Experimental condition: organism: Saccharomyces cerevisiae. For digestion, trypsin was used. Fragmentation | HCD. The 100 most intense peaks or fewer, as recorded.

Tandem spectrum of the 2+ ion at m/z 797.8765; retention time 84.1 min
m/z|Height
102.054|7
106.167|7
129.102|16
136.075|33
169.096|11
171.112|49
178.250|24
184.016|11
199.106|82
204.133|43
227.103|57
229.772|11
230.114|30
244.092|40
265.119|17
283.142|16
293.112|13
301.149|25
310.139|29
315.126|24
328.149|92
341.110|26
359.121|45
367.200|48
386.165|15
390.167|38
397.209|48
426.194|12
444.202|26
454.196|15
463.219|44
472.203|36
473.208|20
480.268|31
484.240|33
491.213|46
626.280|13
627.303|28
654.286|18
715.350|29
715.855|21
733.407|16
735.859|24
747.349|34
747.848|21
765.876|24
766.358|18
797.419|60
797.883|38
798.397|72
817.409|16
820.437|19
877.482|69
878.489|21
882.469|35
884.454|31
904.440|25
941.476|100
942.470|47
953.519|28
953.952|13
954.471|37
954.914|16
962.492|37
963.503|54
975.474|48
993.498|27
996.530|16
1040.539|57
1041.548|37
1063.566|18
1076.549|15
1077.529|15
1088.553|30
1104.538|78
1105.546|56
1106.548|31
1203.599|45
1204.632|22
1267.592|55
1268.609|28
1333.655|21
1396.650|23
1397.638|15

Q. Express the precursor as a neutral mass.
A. Applying (m/z − 1.00728) × 2 yields 1593.738 Da.

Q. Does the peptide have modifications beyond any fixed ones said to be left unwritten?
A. Yes, it has oxidation on M10.

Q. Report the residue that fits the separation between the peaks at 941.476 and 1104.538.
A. The interval measures 163.062 and matches tyrosine (Y), residue mass 163.063.

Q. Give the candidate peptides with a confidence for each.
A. TPEYYGSGLM[+15.9949]LYGK, probability 99%

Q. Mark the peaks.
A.
102.054	E immonium
129.102	y1-H2O
136.075	Y immonium
171.112	a2
199.106	b2
204.133	y2
310.139	b3-H2O
328.149	b3
367.200	y3
390.167	internal-PEY
463.219	a4
491.213	b4
626.280	a5
654.286	b5
715.350	y13-CH4SO++
715.855	y13-CH4SO++ isotope
747.349	y13++
747.848	y13++ isotope
765.876	precursor-CH4SO++
877.482	y9-CH4SO
878.489	y9-CH4SO isotope
884.454	y8
941.476	y9
1040.539	y10-CH4SO
1041.548	y10-CH4SO isotope
1104.538	y10
1105.546	y10 isotope
1106.548	y10 2nd isotope
1203.599	y11-CH4SO
1267.592	y11
1396.650	y12